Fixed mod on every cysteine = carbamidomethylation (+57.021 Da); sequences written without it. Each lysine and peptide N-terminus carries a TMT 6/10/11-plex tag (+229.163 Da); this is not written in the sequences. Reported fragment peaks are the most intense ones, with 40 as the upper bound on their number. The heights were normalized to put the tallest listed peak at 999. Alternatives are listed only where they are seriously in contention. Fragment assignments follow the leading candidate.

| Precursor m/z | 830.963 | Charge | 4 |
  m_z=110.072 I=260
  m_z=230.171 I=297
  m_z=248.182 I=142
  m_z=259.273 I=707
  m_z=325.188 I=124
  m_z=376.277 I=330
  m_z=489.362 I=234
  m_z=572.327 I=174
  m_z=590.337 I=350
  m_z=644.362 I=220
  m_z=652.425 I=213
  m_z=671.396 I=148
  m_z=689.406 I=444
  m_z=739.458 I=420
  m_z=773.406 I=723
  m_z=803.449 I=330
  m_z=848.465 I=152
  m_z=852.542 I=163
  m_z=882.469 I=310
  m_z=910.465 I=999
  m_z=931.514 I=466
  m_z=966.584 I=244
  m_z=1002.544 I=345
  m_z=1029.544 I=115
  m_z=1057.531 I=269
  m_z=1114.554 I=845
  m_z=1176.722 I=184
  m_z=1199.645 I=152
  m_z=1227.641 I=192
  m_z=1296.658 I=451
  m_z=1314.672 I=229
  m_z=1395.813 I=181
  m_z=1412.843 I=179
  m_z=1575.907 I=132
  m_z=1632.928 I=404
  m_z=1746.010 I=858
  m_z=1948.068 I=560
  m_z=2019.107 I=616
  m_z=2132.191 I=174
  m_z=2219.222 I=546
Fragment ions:
848.465: y8
1412.843: y13
1575.907: y14 +Y
1632.928: y15 +G
1746.010: y16 +I
1948.068: y18 +SD
2019.107: y19 +A
2132.191: y20 +I
2219.222: y21 +S
590.337: b4
689.406: b5 +V
803.449: b6 +N
931.514: b7 +Q
1002.544: b8 +A
1395.813: y13-NH3
572.327: b4-H2O
671.396: b5-H2O
230.171: tag ion
Matches: {"TATSVNQAVSIASDIGYPVLVRPSYVLGGR picked at isotope +1": "probable"}
PTMs: only the fixed ones | Elemental formula: C145[13C]4H244N39[15N]O45 | Theoretical neutral mass: 3318.8139 Da | Intensity explained: 46% | Bonds covered: 14 of 29 | Precursor neutral mass: 3319.823 Da (M+1 peak) | Order taken from the database: T1-S4, S13-D14, P18-R22, P23-R30

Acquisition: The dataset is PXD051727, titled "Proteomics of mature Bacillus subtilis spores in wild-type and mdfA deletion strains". The biological material was derived from Bacillus subtilis PY79. The digesting enzyme was trypsin. The mass spectrometer was Orbitrap Fusion.